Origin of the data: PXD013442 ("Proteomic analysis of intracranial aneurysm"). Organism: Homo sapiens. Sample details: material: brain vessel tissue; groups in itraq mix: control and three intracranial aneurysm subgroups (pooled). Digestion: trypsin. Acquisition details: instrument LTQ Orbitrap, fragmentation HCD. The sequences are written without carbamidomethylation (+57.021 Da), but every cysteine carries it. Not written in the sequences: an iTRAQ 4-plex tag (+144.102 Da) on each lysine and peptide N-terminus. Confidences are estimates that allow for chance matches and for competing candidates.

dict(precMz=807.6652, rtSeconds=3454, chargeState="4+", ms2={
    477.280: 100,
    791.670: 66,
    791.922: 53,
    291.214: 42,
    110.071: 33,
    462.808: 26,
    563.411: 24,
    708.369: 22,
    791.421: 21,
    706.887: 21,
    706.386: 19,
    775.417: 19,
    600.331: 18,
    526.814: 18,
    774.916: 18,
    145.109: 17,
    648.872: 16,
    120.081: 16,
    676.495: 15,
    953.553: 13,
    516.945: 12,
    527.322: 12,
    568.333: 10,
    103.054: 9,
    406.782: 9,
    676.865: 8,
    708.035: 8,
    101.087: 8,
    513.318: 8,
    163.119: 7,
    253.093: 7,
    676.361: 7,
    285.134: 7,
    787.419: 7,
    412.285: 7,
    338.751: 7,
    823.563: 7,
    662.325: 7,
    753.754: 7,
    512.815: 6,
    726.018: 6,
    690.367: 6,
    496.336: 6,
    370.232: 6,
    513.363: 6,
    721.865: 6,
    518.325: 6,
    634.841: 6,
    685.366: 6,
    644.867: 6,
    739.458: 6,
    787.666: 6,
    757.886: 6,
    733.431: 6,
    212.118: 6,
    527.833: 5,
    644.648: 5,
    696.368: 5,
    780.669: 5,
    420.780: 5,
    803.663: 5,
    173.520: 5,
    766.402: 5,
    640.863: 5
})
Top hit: LVRPEVDVM(ox)CTAFHDNEETFLKK isolated at M+1 - likely; else LVRPEVDVM(ox)CTAFHDN(deam)EETFLKK - unlikely
Observed mass: 3226.632 Da (M+1 peak)
Assigned peaks for the leading candidate: 477.280: b7++, 791.670: parent-CH4SO++++ iso1, 791.922: parent-CH4SO++++ iso2, 291.214: y1, 110.071: immonium H, 462.808: y5++, 563.411: y2, 791.421: parent-CH4SO++++, 706.887: y9++ iso1, 706.386: y9++, 775.417: y10++ iso1, 600.331: b9++, 526.814: b8++, 774.916: y10++, 145.109: whole tag, 648.872: y8++, 120.081: immonium F, 676.495: y3, 953.553: b7, 516.945: y10+++, 253.093: HD internal, 285.134: FH internal, 412.285: y4++, 338.751: y3++, 823.563: y4, 496.336: b3-NH3, 370.232: b5++, 513.363: b3, 721.865: b11-H2O++, 518.325: y6-H2O++, 739.458: b5